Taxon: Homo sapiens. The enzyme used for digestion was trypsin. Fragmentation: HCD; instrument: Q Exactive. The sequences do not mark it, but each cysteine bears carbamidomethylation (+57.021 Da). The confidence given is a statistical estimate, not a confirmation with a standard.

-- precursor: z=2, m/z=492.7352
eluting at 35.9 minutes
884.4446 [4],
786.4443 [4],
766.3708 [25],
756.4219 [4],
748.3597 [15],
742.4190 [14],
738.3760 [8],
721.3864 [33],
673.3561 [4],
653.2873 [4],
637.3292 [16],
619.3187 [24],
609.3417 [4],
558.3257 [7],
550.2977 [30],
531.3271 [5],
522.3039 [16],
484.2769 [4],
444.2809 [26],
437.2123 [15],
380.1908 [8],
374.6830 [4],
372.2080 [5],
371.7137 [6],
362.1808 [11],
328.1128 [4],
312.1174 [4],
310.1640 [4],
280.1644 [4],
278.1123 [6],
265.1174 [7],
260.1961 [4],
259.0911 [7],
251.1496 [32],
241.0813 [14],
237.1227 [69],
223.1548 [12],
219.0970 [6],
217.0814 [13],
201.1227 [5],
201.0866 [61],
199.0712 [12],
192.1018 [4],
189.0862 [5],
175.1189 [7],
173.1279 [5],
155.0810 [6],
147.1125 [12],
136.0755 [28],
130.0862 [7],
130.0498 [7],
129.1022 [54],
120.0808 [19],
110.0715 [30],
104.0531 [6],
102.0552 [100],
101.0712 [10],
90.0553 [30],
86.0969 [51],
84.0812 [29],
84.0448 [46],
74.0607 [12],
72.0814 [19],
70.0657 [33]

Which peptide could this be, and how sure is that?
{"HLEGLSEEA": 0.99}

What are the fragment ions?
90.06 -> y1 | 219.10 -> y2 | 251.15 -> b2 | 380.19 -> b3 | 437.21 -> b4 | 550.30 -> b5 | 637.33 -> b6 | 766.37 -> b7 | 201.09 -> y2-H2O | 362.18 -> b3-H2O | 619.32 -> b6-H2O | 310.16 -> b6-H2O++ | 748.36 -> b7-H2O | 374.68 -> b7-H2O++ | 223.15 -> a2 | 522.30 -> a5 | 738.38 -> a7 | 84.04 -> immonium E-H2O | 86.10 -> immonium L/I | 102.06 -> immonium E | 110.07 -> immonium H

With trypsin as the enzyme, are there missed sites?
No site was missed.

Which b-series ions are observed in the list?
b2, b3, b4, b5, b6 and b7.

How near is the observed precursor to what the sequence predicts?
Theoretical m/z 492.7353; mass error -0.1 ppm.